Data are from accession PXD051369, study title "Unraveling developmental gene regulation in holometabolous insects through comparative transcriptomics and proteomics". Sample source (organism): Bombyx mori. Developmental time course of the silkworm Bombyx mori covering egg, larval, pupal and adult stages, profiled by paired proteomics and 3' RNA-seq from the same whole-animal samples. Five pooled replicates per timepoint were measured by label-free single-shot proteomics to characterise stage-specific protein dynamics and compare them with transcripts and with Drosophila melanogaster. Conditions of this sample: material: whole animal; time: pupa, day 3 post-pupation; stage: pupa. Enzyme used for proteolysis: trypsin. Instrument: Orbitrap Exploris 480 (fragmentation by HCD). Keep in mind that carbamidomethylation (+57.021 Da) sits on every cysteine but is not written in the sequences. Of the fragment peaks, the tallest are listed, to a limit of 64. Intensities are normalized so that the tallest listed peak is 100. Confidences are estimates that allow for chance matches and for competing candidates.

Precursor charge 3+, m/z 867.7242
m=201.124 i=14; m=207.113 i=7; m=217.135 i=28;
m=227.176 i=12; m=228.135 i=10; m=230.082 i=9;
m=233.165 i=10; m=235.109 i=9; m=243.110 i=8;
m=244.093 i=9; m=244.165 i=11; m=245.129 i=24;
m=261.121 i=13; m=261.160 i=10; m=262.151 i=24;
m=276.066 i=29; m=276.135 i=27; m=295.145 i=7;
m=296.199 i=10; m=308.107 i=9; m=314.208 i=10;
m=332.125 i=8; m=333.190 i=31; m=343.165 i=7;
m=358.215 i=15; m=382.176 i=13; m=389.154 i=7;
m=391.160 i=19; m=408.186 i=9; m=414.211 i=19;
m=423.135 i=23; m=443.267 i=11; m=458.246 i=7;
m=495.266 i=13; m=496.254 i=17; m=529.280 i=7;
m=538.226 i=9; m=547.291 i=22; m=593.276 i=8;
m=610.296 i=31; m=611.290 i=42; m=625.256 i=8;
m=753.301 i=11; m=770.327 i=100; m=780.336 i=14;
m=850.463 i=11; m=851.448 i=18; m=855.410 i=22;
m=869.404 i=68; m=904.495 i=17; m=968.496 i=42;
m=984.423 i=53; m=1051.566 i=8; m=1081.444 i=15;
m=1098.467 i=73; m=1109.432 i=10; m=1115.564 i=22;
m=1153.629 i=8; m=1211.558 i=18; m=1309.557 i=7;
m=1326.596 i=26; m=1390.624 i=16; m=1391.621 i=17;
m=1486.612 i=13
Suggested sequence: KFSTM(ox)PFLFCDLNDVCNYASR, probability 0.99
Modifications: oxidation on M5 | Formula: C114H169N29O35S3 | Theoretical neutral mass: 2600.1498 Da | Error: +0.4 ppm | Matched intensity: 72% | Backbone bonds with an ion: 13 of 20 | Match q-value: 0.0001 | Order taken from the database: K1-M5, P6-F7, C10-D11, S20-R21
Fragment annotation: [(207.113, "internal-FS-28"), (217.135, "internal-PF-28"), (228.135, "internal-LN"), (233.165, "internal-FL-28"), (235.109, "internal-FS"), (245.129, "internal-PF"), (261.160, "internal-FL"), (262.151, "y_2"), (276.066, "internal-CD"), (308.107, "internal-FC"), (333.190, "y_3"), (343.165, "internal-DLN"), (358.215, "internal-PFL"), (389.154, "internal-CDL"), (423.135, "internal-FCD"), (496.254, "y_4"), (547.291, "b_5-64"), (593.276, "b_5-18"), (610.296, "y_5"), (611.290, "b_5"), (753.301, "y_6-17"), (770.327, "y_6"), (855.410, "b_7"), (869.404, "y_7"), (904.495, "b_8-64"), (968.496, "b_8"), (984.423, "y_8"), (1051.566, "b_9-64"), (1081.444, "y_9-17"), (1098.467, "y_9"), (1115.564, "b_9"), (1211.558, "y_10"), (1309.557, "y_11-17"), (1390.624, "b_11"), (1391.621, "b_11 isotope"), (1486.612, "y_12")]